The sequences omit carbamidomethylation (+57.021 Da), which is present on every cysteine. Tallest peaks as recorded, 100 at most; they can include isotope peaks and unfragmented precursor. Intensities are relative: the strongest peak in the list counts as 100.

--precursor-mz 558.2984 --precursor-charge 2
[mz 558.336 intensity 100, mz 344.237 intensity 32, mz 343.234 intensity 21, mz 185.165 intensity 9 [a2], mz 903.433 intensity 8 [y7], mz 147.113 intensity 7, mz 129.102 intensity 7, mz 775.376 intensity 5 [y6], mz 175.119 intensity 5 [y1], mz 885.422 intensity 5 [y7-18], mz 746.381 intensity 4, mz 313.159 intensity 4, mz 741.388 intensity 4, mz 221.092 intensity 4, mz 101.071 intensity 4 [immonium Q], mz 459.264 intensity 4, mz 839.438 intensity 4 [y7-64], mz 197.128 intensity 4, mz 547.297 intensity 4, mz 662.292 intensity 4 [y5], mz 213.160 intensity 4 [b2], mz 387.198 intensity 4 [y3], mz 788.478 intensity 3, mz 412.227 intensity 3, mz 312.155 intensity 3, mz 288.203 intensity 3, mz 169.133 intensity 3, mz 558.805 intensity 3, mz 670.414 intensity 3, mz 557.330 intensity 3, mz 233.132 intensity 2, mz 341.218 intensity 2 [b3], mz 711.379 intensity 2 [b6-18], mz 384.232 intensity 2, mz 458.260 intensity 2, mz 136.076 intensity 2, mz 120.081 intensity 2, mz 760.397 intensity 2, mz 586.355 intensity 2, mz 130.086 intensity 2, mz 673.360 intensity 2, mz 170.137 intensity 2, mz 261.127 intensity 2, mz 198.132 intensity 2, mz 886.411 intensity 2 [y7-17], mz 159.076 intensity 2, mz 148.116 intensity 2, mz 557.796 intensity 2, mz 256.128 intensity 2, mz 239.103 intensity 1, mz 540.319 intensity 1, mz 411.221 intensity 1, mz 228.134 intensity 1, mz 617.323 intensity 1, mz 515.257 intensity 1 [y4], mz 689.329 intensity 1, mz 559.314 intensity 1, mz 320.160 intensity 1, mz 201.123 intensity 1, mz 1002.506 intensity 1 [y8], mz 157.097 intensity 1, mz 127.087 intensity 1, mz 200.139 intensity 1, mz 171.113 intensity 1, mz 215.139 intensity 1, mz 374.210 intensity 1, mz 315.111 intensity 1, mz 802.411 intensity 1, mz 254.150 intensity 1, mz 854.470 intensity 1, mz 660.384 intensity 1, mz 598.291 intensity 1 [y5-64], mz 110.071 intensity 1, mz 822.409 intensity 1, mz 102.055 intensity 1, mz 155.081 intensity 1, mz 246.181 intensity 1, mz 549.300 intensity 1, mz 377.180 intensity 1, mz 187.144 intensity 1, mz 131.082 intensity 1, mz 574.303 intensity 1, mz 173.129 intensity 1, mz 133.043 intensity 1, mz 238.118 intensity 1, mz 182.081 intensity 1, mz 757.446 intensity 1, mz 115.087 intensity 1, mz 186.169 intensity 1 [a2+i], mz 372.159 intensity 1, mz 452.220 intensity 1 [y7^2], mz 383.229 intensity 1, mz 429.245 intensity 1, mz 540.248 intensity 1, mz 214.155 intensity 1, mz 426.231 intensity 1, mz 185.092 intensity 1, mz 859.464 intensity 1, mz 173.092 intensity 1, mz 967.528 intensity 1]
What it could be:
1) LVQLM[+15.9949]QPDR: 99%
Modifications: oxidation on M5; Calculated mass: 1114.5805 Da; Precursor error: +1.6 ppm; Intensity explained: 17%; Bond coverage: 7 of 8; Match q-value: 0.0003; Observed mass: 1114.582 Da

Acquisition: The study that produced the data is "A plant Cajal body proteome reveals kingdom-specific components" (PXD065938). The sample was prepared from Nicotiana benthamiana. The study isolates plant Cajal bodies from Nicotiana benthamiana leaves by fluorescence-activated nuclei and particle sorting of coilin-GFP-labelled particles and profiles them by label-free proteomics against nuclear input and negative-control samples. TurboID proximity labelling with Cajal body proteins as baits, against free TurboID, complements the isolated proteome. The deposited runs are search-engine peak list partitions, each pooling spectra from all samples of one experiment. Protein digestion was performed with trypsin. Fragments with a clear isotope pattern were recalculated as singly charged ions.